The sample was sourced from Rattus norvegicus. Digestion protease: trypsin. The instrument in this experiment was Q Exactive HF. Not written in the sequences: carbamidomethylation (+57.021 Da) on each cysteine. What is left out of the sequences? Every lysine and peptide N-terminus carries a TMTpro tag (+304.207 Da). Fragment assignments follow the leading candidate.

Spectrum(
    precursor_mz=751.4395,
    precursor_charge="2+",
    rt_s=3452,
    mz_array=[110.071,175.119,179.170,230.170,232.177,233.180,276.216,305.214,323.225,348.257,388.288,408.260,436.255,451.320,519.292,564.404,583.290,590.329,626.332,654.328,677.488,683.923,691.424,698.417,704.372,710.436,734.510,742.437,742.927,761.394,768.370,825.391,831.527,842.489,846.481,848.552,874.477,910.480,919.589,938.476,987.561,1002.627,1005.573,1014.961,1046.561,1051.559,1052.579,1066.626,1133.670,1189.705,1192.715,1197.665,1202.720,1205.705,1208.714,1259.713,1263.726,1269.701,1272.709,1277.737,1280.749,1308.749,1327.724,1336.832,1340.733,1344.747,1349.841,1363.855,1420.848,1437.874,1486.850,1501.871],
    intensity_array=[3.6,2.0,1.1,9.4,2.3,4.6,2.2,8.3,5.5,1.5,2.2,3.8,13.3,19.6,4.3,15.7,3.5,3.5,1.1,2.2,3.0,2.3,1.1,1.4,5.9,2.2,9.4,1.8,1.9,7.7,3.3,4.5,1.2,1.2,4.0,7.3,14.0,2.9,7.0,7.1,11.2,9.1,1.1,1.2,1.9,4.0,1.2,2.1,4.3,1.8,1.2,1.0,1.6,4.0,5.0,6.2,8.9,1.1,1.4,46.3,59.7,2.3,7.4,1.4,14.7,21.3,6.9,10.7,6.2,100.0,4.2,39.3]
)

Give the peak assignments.
305.214 [tag ion], 408.260 [a1], 436.255 [b1], 451.320 [y1], 519.292 [b2-CH4SO], 564.404 [y2], 583.290 [b2], 590.329 [b3-CH4SO], 626.332 [a3], 654.328 [b3], 677.488 [y3], 704.372 [b4-CH4SO], 734.510 [y4], 742.437 [parent-H2O++], 742.927 [parent-NH3++], 761.394 [b5-CH4SO], 768.370 [b4], 825.391 [b5], 831.527 [y5-NH3], 848.552 [y5], 874.477 [b6-CH4SO], 910.480 [a6], 919.589 [y6], 938.476 [b6], 987.561 [b7-CH4SO], 1002.627 [y7-CH4SO], 1051.559 [b7], 1066.626 [y7], 1501.871 [parent]

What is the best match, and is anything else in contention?
MM(ox)ANGILK [almost certain]

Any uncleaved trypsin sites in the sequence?
There are none.